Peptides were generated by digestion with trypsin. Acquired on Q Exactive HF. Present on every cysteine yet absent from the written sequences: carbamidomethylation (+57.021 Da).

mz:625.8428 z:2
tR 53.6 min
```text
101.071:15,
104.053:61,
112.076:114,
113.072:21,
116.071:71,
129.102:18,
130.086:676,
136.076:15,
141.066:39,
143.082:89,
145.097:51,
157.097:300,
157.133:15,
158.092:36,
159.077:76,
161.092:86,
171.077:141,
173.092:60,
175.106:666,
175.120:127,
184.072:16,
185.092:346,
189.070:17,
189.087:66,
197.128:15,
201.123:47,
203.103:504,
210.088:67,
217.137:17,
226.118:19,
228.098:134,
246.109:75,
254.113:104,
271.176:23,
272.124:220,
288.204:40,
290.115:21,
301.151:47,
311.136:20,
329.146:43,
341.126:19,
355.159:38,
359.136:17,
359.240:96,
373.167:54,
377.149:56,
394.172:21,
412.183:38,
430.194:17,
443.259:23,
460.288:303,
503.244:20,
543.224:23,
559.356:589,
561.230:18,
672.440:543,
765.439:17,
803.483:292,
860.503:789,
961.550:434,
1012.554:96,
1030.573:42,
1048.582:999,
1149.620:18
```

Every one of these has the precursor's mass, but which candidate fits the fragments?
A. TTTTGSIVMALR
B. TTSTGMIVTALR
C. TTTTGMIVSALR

Option: B; peptide: TTSTGMIVTALR.

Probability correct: 0.99
Fragment assignments:
mz,ion
104.053,M immonium
141.066,internal TG-H2O
145.097,internal TA-CO
158.092,y1-NH3
159.077,internal TG
161.092,internal TS-CO
171.077,internal TS-H2O
173.092,internal TA
175.106,a2
175.120,y1
185.092,b2-H2O
189.070,internal GM
189.087,internal TS
201.123,internal VT
203.103,b2
228.098,internal STG-H2O
246.109,internal STG
271.176,y2-NH3
272.124,b3-H2O
288.204,y2
290.115,internal TGM
359.240,y3
377.149,internal STGM
430.194,b5-H2O
443.259,y4-NH3
460.288,y4
559.356,y5
561.230,b6-H2O
672.440,y6
803.483,y7
860.503,y8
961.550,y9
1030.573,y10-H2O
1048.582,y10
1149.620,y11